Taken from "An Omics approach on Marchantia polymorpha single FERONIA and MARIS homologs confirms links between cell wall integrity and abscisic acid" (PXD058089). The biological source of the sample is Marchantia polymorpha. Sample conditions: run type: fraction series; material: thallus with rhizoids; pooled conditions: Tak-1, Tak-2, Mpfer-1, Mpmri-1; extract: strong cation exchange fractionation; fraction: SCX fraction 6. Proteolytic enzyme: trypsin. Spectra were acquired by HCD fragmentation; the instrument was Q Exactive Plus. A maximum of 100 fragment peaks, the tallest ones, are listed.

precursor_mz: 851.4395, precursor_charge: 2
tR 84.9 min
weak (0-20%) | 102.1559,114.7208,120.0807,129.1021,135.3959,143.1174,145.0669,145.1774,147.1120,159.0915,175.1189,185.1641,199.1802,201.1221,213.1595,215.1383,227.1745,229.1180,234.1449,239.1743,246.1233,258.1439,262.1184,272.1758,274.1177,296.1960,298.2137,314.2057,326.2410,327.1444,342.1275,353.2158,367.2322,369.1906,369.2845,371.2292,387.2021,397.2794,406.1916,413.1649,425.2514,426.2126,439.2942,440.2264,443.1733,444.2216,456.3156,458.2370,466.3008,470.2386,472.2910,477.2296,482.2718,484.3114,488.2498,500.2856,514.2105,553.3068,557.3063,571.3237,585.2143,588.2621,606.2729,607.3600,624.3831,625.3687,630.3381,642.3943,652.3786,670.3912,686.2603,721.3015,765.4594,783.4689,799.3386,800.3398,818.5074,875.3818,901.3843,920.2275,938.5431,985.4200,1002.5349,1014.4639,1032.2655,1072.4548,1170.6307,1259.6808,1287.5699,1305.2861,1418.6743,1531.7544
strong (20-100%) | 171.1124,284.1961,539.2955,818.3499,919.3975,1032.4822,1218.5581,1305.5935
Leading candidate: AVIISWITPDEAGDSK - confident
Calculated monoisotopic mass: 1700.8621 Da | Explained intensity: 77% | Bond coverage: 13 of 15 | Source protein: Purple acid phosphatase (AXG93_1658s1080, A0A176WL59) | Residues: 70-85 | Species: Marchantia polymorpha | Precursor neutral mass: 1700.864 Da
Marked peaks: 147.1120 = y1, 234.1449 = y2, 406.1916 = y4, 477.2296 = y5, 606.2729 = y6, 721.3015 = y7, 818.3499 = y8, 919.3975 = y9, 1032.4822 = y10, 1218.5581 = y11, 1305.5935 = y12, 1418.6743 = y13, 1531.7544 = y14, 171.1124 = b2, 284.1961 = b3, 397.2794 = b4, 484.3114 = b5, 670.3912 = b6, 783.4689 = b7, 129.1021 = y1-18, 588.2621 = y6-18, 800.3398 = y8-18, 901.3843 = y9-18, 1014.4639 = y10-18, 1287.5699 = y12-18, 466.3008 = b5-18, 652.3786 = b6-18, 765.4594 = b7-18, 143.1174 = a2, 369.2845 = a4, 456.3156 = a5, 642.3943 = a6, 185.1641 = int VI-28, 199.1802 = int II-28, 201.1221 = int IS, 213.1595 = int VI, 215.1383 = int IT, 227.1745 = int II, 246.1233 = int SW-28, 274.1177 = int SW, 296.1960 = int IIS-18, 314.2057 = int IIS, 326.2410 = int VII, 342.1275 = int PDE, 369.1906 = int ISW-18, 387.2021 = int ISW, 413.1649 = int PDEA, 443.1733 = int TPDE, 488.2498 = int SWIT, 500.2856 = int IISW, 585.2143 = int PDEAGD, 159.0915 = immonium W